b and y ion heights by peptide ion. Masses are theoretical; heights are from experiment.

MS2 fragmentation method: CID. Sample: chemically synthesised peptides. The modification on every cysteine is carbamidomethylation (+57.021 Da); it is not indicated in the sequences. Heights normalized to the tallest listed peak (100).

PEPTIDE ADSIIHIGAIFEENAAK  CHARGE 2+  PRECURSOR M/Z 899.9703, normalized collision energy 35
387.187	4	b4
403.230	3	y4
461.237	2	y8(2+)
500.271	3	b5
532.273	6	y5
634.338	2	b12(2+)
637.330	24	b6
650.338	25	y12(2+)
661.315	6	y6
706.880	10	y13(2+)
750.414	52	b7
755.880	2	b14(2+)
763.422	5	y14(2+)
791.399	6	b15(2+)
807.436	66	b8
808.384	21	y7
826.918	9	b16(2+)
864.452	4	y16(2+)
878.473	15	b9
921.468	11	y8
991.557	13	b10
992.505	13	y9
1049.526	100	y10
1138.625	6	b11
1162.610	40	y11
1267.668	8	b12
1299.669	41	y12
1396.711	4	b13
1412.753	7	y13
1510.754	3	b14
1581.791	4	b15
1652.828	5	b16

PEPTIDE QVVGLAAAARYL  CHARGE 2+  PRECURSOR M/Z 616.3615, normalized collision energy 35
228.134	10	b2
295.165	31	y2
327.203	10	b3
368.211	5	y7(2+)
384.224	5	b4
424.753	4	y8(2+)
451.266	35	y3
453.264	6	y9(2+)
469.283	45	b10(2+)
497.308	17	b5
502.798	12	y10(2+)
522.303	56	y4
550.814	100	b11(2+)
552.332	13	y11(2+)
568.345	22	b6
593.341	56	y5
639.382	13	b7
664.378	68	y6
710.420	26	b8
735.415	79	y7
781.457	17	b9
848.499	9	y8
905.520	36	y9
937.558	58	b10
1004.589	44	y10
1100.621	6	b11

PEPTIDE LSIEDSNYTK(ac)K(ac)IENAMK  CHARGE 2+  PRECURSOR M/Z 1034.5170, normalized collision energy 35
314.207	2	b3
349.190	13	y3
443.250	3	b4
463.233	23	y4
558.277	10	b5
573.813	10	y9(2+)
592.276	69	y5
597.288	4	b10(2+)
645.309	6	b6
705.360	67	y6
712.366	6	y11(2+)
755.882	9	y12(2+)
759.352	10	b7
803.404	2	b13(2+)
813.396	3	y13(2+)
860.425	5	b14(2+)
875.466	100	y7
877.917	18	y14(2+)
895.944	42	b15(2+)
922.415	18	b8
934.459	19	y15(2+)
961.464	13	b16(2+)
977.975	3	y16(2+)
1023.463	9	b9
1045.571	38	y8
1146.619	74	y9
1193.568	15	b10
1309.682	42	y10
1363.674	18	b11
1423.725	26	y11
1476.758	31	b12
1510.757	34	y12
1605.801	14	b13
1625.784	20	y13
1719.844	7	b14
1754.827	6	y14
1790.881	11	b15
1921.921	7	b16

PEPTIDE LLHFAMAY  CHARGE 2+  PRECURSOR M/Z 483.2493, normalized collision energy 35
182.081	53	y1
253.118	23	y2
364.234	4	b3
370.165	1	y6(2+)
384.159	6	y3
392.712	13	b7(2+)
426.707	1	y7(2+)
455.196	8	y4
511.303	2	b4
582.340	8	b5
602.264	3	y5
713.380	36	b6
739.323	5	y6
784.417	100	b7